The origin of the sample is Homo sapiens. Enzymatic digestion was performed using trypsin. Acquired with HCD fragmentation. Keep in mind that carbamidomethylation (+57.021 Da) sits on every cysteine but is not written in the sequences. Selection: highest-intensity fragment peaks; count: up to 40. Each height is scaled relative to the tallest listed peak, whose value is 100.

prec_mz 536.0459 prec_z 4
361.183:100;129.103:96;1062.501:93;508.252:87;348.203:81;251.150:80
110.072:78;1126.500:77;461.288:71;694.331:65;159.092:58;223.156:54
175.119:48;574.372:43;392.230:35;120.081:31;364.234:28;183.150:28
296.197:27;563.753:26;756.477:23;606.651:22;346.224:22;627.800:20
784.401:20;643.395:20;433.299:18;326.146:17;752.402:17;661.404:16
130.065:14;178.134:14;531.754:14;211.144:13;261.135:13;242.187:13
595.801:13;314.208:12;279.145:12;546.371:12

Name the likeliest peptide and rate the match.
IPLHIISIKPSTM(+15.99)WFGER
ID confidence: 0.98
Close rivals: none found

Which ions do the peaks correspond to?
175.119 -> y1 | 361.183 -> y3 | 508.252 -> y4 | 694.331 -> y5 | 1126.500 -> y9 | 563.753 -> y9 2+ | 627.800 -> y10 2+ | 784.401 -> y13 2+ | 606.651 -> y15 3+ | 211.144 -> b2 | 461.288 -> b4 | 574.372 -> b5 | 1062.501 -> y9-CH4SO | 531.754 -> y9-CH4SO 2+ | 595.801 -> y10-CH4SO 2+ | 752.402 -> y13-CH4SO 2+ | 756.477 -> b7-H2O | 183.150 -> a2 | 223.156 -> int. LH-CO | 242.187 -> int. IK | 251.150 -> int. LH | 296.197 -> int. IIS-H2O | 314.208 -> int. IIS | 348.203 -> int. PLH | 364.234 -> int. LHI | 661.404 -> int. PLHIIS | 110.072 -> imm. H | 120.081 -> imm. F | 159.092 -> imm. W

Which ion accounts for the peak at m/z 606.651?
It is y15 3+ at m/z 606.651: the last 15 residues (HIISIKPSTMWFGER), charge 3+.

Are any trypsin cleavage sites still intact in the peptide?
Zero.

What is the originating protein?
Protein artemis (DCLRE1C, Q96SD1), residues 280 to 297.